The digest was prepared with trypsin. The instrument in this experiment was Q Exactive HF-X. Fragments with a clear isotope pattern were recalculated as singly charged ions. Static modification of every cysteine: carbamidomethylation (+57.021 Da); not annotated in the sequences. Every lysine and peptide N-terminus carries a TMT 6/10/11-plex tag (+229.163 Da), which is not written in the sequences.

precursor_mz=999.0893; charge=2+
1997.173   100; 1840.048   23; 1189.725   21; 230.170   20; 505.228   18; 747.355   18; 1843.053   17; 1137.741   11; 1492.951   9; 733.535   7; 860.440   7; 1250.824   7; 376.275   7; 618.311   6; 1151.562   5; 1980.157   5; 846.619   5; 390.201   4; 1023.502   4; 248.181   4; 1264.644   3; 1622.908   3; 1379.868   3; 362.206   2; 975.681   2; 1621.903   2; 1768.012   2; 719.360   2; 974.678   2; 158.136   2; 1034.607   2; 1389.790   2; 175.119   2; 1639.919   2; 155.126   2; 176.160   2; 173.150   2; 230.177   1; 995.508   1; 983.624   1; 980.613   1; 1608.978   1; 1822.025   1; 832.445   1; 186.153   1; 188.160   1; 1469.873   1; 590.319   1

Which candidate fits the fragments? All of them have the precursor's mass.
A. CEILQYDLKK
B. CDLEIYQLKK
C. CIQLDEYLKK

CDLEIYQLKK, option B. Matched b and y ions per candidate: 7 for A, 17 for B and 7 for C.

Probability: 0.99
Peak annotations: {"prec": 1997.17, "whole tag": 230.17, "b2": 505.23, "b4": 747.36, "y5": 1137.74, "y8": 1492.95, "y2": 733.54, "b5": 860.44, "y6": 1250.82, "y1": 376.28, "b3": 618.31, "b7": 1151.56, "y3": 846.62, "b1": 390.20, "b6": 1023.50, "b8": 1264.64, "b9 iso1": 1622.91, "y7": 1379.87, "a1": 362.21, "y4 iso1": 975.68, "b9": 1621.90, "a4": 719.36, "y4": 974.68, "a6": 995.51, "a5": 832.45, "a3": 590.32}